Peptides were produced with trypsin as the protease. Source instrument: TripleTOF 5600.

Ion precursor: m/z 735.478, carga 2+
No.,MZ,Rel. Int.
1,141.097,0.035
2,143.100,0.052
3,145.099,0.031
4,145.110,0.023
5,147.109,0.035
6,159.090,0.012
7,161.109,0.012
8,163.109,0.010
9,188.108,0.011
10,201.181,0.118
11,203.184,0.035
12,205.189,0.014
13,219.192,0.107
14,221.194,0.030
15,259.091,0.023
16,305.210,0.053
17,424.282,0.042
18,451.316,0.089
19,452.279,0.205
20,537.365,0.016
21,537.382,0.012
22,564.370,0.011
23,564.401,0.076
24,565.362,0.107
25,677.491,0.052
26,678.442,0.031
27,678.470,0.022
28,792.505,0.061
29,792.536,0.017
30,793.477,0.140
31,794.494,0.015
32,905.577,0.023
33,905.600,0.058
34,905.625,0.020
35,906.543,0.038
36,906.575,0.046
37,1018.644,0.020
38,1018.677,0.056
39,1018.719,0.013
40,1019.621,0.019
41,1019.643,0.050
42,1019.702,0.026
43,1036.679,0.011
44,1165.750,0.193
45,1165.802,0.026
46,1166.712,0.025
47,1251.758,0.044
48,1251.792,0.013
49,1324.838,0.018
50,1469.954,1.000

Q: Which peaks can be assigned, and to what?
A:
305.210	tag ion
424.282	a1
451.316	y1
452.279	b1
537.365	a2
564.401	y2
565.362	b2
677.491	y3
678.442	b3
792.505	y4
793.477	b4
905.600	y5
906.575	b5
1018.677	y6
1019.643	b6
1469.954	prec

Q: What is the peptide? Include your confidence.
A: [iTRAQ8plex]-FILDLLK[iTRAQ8plex]
P(correct): 99%